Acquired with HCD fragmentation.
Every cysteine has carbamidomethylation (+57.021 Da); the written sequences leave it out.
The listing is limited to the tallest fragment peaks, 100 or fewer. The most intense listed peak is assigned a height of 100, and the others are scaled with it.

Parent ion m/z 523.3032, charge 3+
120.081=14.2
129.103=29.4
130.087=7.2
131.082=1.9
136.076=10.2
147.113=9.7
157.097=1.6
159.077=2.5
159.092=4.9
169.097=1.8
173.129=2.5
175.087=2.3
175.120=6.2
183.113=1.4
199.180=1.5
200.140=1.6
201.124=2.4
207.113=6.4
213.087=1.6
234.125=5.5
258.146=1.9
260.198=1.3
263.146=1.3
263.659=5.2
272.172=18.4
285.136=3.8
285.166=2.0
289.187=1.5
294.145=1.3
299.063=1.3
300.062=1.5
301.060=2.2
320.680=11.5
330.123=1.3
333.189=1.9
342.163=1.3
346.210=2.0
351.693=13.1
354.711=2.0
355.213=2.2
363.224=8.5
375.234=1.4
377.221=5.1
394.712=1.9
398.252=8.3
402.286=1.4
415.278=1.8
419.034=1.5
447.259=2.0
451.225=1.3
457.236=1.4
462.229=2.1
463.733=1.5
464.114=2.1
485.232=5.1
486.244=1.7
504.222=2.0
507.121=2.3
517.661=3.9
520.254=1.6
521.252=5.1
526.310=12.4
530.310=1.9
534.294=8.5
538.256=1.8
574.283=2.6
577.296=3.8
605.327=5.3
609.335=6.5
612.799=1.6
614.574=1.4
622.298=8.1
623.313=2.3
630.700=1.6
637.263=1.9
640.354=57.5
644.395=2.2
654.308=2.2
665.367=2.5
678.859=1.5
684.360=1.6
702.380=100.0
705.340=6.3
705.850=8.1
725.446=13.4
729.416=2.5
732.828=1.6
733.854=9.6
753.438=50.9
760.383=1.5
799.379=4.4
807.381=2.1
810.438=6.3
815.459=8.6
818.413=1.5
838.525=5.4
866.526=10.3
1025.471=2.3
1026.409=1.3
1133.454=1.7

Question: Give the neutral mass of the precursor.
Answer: That works out to 1566.888 Da: (m/z − 1.00728) × 3.

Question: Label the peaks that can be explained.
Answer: 147.113 (y1 +K), 289.187 (y3 +AA), 346.210 (y4 +G), 447.259 (y5 +T), 534.294 (y6 +S), 605.327 (y7 +A), 702.380 (y8 +P), 351.693 (y8++), 815.459 (y9 +I), 285.166 (b3 +RGA), 398.252 (b4 +L), 526.310 (b5 +Q), 263.659 (b5++), 640.354 (b6 +N), 320.680 (b6++), 753.438 (b7 +I), 377.221 (b7++), 866.526 (b8 +I), 129.103 (y1-H2O), 130.087 (y1-NH3), 200.140 (y2-H2O), 201.124 (y2-NH3), 725.446 (a7), 838.525 (a8), 131.082 (int. AS-CO), 159.077 (int. AS), 169.097 (int. PA)

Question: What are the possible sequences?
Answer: RGALQNIIPASTGAAK
Reliability: 0.99

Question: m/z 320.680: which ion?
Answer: The peak at m/z 320.680 comes from b6++, that is, the first 6 residues (RGALQN), charge 2+.